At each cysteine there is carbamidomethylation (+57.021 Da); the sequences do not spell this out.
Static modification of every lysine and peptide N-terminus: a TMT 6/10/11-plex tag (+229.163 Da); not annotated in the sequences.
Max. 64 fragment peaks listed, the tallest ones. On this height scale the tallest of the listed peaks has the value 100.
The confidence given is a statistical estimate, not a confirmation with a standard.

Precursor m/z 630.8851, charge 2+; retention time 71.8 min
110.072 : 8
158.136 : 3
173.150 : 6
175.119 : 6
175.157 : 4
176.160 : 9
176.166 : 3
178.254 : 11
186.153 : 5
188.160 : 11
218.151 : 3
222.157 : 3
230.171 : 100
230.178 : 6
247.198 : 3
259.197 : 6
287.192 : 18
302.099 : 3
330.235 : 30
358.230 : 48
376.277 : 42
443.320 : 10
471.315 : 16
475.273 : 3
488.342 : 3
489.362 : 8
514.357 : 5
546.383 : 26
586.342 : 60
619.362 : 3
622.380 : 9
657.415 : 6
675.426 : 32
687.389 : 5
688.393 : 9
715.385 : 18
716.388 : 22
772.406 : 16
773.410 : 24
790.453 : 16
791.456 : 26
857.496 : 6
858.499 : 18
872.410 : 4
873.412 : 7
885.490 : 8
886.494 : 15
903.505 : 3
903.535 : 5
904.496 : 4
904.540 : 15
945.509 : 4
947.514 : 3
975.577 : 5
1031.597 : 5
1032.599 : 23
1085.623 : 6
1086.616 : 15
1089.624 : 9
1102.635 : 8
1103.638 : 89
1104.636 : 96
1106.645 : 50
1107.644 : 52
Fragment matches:
mz,ion
376.277,y1 +K
489.362,y2 +L
546.383,y3 +G
675.426,y4 +E
790.453,y5 +D
903.535,y6 +I
287.192,b1 +G
358.230,b2 +A
471.315,b3 +I
586.342,b4 +D
715.385,b5 +E
772.406,b6 +G
885.490,b7 +L
657.415,y4-H2O
259.197,a1
330.235,a2
443.320,a3
687.389,a5
857.496,a7
302.099,DEG internal
230.171,tag ion
Leading candidate: GAIDEGLK
ID confidence: 95%
Competing matches: none close
Modified residues: only the fixed ones
Error: +5.2 ppm
Share of listed intensity explained: 44%
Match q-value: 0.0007
Protein match: CoA-substrate-specific enzyme activase (Dhaf_2933, B8FYN3)
Residues: 1047-1054
Taxon: Desulfitobacterium hafniense
Order not fixed by the main ion series: none

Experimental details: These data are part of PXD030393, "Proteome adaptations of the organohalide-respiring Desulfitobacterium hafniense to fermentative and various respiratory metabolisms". The sample was prepared from Desulfitobacterium hafniense DCB-2. Experimental condition: strain: DCB-2; material: cells; extract: OFF-Gel peptide fraction; fraction: 01. The proteins underwent trypsin digestion. Run on Orbitrap Fusion Lumos, fragmented with HCD.